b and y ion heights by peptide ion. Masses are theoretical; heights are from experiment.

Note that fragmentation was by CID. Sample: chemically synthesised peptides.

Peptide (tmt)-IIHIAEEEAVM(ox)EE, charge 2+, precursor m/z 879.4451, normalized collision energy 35
> 805.9185	100 b(12)^2
> 618.3453	78 b(9)^2
> 741.3972	67 b(11)^2
> 667.8795	44 b(10)^2
> 1334.7517	33 b(10)
> 1235.6833	19 b(9)
> 424.1384	15 y(3)
> 706.4813	15 b(4)
> 1164.6462	15 b(8)
> 1165.4929	15 y(10)
> 777.5184	11 b(5)
> 906.5610	11 b(6)
> 1035.6036	11 b(7)
> 518.3054	7 b(7)^2
> 523.2068	7 y(4)
> 593.3973	7 b(3)
> 594.2440	7 y(5)
> 852.3292	7 y(7)
> 277.1030	4 y(2)
> 708.3216	4 y(12)^2
> 723.2866	4 y(6)
> 981.3717	4 y(8)
> 1052.4088	4 y(9)

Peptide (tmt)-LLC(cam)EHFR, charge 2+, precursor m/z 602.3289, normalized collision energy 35
> 745.4116	100 b(4)
> 459.2463	94 y(3)
> 441.7389	64 b(5)^2
> 861.4036	64 y(6)
> 882.4705	48 b(5)
> 343.2543	36 b(1)
> 1029.5389	36 b(6)
> 515.2731	27 b(6)^2
> 748.3195	27 y(5)
> 456.3383	21 b(2)
> 616.3690	15 b(3)
> 322.1874	12 y(2)
> 588.2889	12 y(4)
> 175.1190	9 y(1)

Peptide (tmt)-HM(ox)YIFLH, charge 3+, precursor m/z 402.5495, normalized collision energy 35
> 367.2291	100 b(1)
> 469.2438	86 b(5)^2
> 339.1676	67 b(3)^2
> 529.3133	52 y(4)
> 156.0768	48 y(1)
> 257.6359	48 b(2)^2
> 416.2292	43 y(3)
> 420.2097	43 y(6)^2
> 395.7096	38 b(4)^2
> 692.3766	24 y(5)
> 514.2645	14 b(2)
> 525.7858	14 b(6)^2
> 184.1182	10 b(1)^2
> 677.3278	10 b(3)
> 790.4119	10 b(4)
> 269.1608	5 y(2)
> 937.4803	5 b(5)

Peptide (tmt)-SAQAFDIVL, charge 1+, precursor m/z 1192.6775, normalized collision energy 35
> 849.4304	100 b(6)
> 1061.5829	84 b(8)
> 962.5145	81 b(7)
> 734.4034	13 b(5)
> 587.3350	12 b(4)
> 516.2979	10 b(3)
> 388.2393	2 b(2)

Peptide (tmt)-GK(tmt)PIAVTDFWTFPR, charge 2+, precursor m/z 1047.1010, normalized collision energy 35
> 853.4355	100 y(6)
> 1240.7666	78 b(8)
> 1449.7526	46 y(12)
> 854.5864	42 b(4)
> 644.4496	28 b(2)
> 1024.6919	23 b(6)
> 620.8869	17 b(8)^2
> 968.4625	15 y(7)
> 1239.6157	14 y(10)
> 925.6235	11 b(5)
> 694.4211	10 b(9)^2
> 837.9846	8 b(11)^2
> 911.5188	7 b(12)^2
> 904.0089	6 y(13)^2
> 1168.5786	6 y(9)
> 787.4608	5 b(10)^2
> 1069.5101	5 y(8)
> 960.0452	4 b(13)^2
> 1387.8350	4 b(9)
> 706.3671	3 y(5)
> 1125.7396	3 b(7)
> 1573.9143	3 b(10)
> 419.2401	2 y(3)
> 520.2878	2 y(4)
> 563.3734	2 b(7)^2
> 741.5023	2 b(3)
> 1352.6997	2 y(11)
> 1674.9619	2 b(11)
> 1822.0304	2 b(12)
> 1919.0831	2 b(13)
> 584.7929	1 y(9)^2

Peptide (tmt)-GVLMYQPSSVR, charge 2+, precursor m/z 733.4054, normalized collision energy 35
> 921.5065	100 b(6)
> 630.3846	67 b(4)
> 386.2601	57 b(2)
> 1080.5507	57 y(9)
> 499.3441	56 b(3)
> 545.3042	49 y(5)
> 836.4261	43 y(7)
> 967.4666	40 y(8)
> 793.4479	36 b(5)
> 287.1917	27 b(1)
> 673.3628	16 y(6)
> 1291.6918	12 b(10)
> 1179.6190	10 y(10)
> 1192.6234	6 b(9)
> 1105.5913	5 b(8)
> 274.1874	3 y(2)
> 361.2194	3 y(3)
> 448.2514	3 y(4)

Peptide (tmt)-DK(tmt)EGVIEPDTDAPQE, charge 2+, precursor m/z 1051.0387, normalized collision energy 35
> 829.4379	100 b(11)^2
> 864.9564	52 b(12)^2
> 1229.7142	48 b(7)
> 987.5875	44 b(5)
> 721.4006	34 b(9)^2
> 872.3632	24 y(8)
> 977.5121	24 b(14)^2
> 1100.6716	19 b(6)
> 1728.9056	19 b(12)
> 615.3607	18 b(7)^2
> 373.1718	16 y(3)
> 771.9244	14 b(10)^2
> 1657.8685	11 b(11)
> 831.4976	10 b(3)
> 1441.7938	9 b(9)
> 444.2089	8 y(4)
> 913.4828	7 b(13)^2
> 1001.4058	6 y(9)
> 345.1971	4 b(1)
> 660.2835	3 y(6)
> 663.8871	3 b(8)^2
> 702.4550	2 b(2)
> 888.5191	2 b(4)
> 1756.8802	2 y(14)
> 775.3104	1 y(7)
> 878.9438	1 y(14)^2
> 1213.5583	1 y(11)
> 1270.5797	1 y(12)
> 1326.7670	1 b(8)